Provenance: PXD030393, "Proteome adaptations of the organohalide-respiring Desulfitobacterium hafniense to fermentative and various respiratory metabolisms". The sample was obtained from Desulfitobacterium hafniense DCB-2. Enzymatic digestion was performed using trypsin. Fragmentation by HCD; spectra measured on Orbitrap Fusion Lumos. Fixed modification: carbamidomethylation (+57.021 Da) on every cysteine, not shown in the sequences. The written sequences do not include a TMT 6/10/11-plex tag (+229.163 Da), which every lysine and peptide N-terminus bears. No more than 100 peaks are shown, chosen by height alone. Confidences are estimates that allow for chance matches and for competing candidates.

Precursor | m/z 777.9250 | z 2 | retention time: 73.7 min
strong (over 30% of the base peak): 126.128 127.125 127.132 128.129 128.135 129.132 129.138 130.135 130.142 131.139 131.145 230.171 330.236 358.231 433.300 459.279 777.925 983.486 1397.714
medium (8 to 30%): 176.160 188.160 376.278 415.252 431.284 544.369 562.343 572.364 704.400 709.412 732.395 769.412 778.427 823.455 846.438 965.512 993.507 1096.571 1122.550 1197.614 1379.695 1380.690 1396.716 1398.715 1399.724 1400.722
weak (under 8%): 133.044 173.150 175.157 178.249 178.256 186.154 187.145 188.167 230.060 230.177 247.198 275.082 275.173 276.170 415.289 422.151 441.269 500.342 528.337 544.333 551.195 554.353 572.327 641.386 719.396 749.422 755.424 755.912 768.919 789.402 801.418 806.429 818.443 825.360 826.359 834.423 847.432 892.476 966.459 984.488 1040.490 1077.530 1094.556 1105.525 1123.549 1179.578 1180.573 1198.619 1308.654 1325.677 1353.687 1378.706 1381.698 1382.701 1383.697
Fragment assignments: [(376.278, "y1"), (433.300, "y2"), (562.343, "y3"), (709.412, "y4"), (823.455, "y5"), (983.486, "y6"), (1096.571, "y7"), (1197.614, "y8"), (358.231, "b1"), (459.279, "b2"), (572.364, "b3"), (732.395, "b4"), (846.438, "b5"), (993.507, "b6"), (1122.550, "b7"), (1179.578, "b8"), (415.289, "y2-H2O"), (544.333, "y3-H2O"), (806.429, "y5-NH3"), (966.459, "y6-NH3"), (441.269, "b2-H2O"), (554.353, "b3-H2O"), (1105.525, "b7-NH3"), (330.236, "a1"), (431.284, "a2"), (544.369, "a3"), (704.400, "a4"), (818.443, "a5"), (965.512, "a6"), (1094.556, "a7"), (768.919, "precursor-H2O 2+"), (769.412, "precursor-NH3 2+"), (777.925, "precursor 2+"), (275.082, "internal CN"), (422.151, "internal CNF"), (551.195, "internal CNFE"), (133.044, "Imm-C(cam)"), (230.171, "whole tag"), (126.128, "tag reporter"), (127.125, "tag reporter"), (127.132, "tag reporter"), (128.129, "tag reporter"), (128.135, "tag reporter"), (129.132, "tag reporter"), (129.138, "tag reporter"), (130.135, "tag reporter"), (130.142, "tag reporter"), (131.139, "tag reporter"), (131.145, "tag reporter"), (778.427, "precursor 2+ isotope"), (984.488, "y6 isotope"), (1123.549, "b7 isotope"), (1180.573, "b8 isotope"), (1198.619, "y8 isotope")]
Match: QTICNFEGK
Assignment confidence: near certain, 99%
Formula: C62[13C]8H113N15[15N]2O20S | Explained intensity: 83% | From protein: Isocitrate dehydrogenase [NADP] (Dhaf_1523, B8FP50) | Position in protein: 166-174 | Measured neutral mass: 1553.835 Da